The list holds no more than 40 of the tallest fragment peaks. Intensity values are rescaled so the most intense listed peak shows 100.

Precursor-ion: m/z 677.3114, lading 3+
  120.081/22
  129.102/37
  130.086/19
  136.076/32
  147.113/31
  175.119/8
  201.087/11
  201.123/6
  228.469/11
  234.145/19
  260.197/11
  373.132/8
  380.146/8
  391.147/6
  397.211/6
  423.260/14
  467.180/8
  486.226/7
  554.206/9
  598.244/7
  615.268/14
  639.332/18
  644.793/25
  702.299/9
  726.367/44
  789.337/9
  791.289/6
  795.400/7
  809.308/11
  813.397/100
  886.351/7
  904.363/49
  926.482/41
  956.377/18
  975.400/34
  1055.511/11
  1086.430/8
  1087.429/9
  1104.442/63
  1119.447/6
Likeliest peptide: KDNQESSDAELSSSEYIK
How sure: confident, 99%
Could also be: -
Share of listed intensity explained: 78%; Cleavages seen: 13 of 17; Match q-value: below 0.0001; Protein: Chromosome alignment-maintaining phosphoprotein 1 (CHAMP1, Q96JM3); Location: 621-638; Protein's organism: Homo sapiens; Measured neutral mass: 2028.912 Da
Fragment matches: 129.102 [y1-18], 130.086 [y1-17], 136.076 [imm(Y)], 147.113 [y1], 201.087 [int(AE)], 201.123 [int(LS)], 260.197 [y2], 380.146 [int(SEY)], 391.147 [int(SSSE)], 423.260 [y3], 467.180 [int(SSEY)], 486.226 [b4], 598.244 [b5-17], 615.268 [b5], 639.332 [y5], 702.299 [b6], 726.367 [y6], 789.337 [b7], 813.397 [y7], 886.351 [b8-18], 904.363 [b8], 926.482 [y8], 975.400 [b9], 1086.430 [b10-18], 1087.429 [b10-18 isotope], 1104.442 [b10]

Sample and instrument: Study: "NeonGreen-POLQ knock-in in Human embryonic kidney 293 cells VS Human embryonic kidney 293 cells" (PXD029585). The sample comes from Homo sapiens. Nuclear extracts (5 mg) immunoprecipitated with mNeonGreen-Trap magnetic agarose beads, on-bead trypsin/LysC digestion, C18 StageTip desalting; label-free nanoLC-MS/MS on Orbitrap Exploris 480. The digestion used trypsin. Measured on Orbitrap Exploris 480 (HCD).